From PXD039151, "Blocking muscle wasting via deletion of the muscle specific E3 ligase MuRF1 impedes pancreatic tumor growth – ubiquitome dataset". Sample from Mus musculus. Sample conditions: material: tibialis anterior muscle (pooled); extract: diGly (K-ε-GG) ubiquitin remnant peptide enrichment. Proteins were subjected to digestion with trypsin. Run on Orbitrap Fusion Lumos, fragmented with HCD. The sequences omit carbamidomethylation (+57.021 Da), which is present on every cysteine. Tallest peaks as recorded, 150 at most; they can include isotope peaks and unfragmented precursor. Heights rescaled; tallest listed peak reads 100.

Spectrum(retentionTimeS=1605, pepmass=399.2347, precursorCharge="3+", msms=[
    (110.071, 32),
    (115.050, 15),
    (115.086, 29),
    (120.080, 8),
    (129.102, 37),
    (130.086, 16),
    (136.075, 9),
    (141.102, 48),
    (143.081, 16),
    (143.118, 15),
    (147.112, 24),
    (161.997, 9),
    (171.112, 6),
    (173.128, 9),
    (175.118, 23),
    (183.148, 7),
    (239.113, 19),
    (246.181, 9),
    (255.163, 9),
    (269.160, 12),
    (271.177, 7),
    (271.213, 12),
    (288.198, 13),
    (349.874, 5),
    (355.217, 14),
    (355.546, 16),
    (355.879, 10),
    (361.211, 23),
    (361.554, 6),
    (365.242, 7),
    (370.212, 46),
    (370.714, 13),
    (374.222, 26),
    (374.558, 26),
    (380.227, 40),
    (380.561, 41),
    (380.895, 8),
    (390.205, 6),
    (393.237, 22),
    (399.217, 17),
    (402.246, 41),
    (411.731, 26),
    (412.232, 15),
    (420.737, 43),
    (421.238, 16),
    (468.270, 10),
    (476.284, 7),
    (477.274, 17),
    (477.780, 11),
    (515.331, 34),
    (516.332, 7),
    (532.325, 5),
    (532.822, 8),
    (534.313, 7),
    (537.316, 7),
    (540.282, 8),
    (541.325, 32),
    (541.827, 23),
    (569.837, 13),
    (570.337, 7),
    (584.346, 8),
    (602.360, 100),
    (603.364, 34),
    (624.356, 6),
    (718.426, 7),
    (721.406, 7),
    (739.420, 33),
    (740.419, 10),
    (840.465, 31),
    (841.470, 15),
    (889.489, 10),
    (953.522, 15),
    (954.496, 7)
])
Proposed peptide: K[GG]LTHSLNIR (confident)
Modified residues: a diglycine remnant of ubiquitin on K1; Formula: C51H90N18O15; Mass error: -0.9 ppm; Share of listed intensity explained: 48%; Cleavages seen: 8 of 8; Protein match: Titin (Ttn, A2ASS6); Measured neutral mass: 1194.682 Da; Order not shown by the fragments: none
Peaks accounted for: 175.118 is y(1) +R, 288.198 is y(2) +I, 402.246 is y(3) +N, 515.331 is y(4) +L, 602.360 is y(5) +S, 739.420 is y(6) +H, 370.212 is y(6)^2, 840.465 is y(7) +T, 420.737 is y(7)^2, 477.274 is y(8)^2 +L, 271.177 is y(2)-17, 584.346 is y(5)-18, 721.406 is y(6)-18, 361.211 is y(6)-18^2, 411.731 is y(7)-18^2, 468.270 is y(8)-18^2, 239.113 is TH internal, 110.071 is Imm-H, 370.714 is y(6)^2 13C, 412.232 is y(7)-18^2 13C, 421.238 is y(7)^2 13C, 477.780 is y(8)^2 13C, 516.332 is y(4) 13C, 603.364 is y(5) 13C, 740.419 is y(6) 13C, 841.470 is y(7) 13C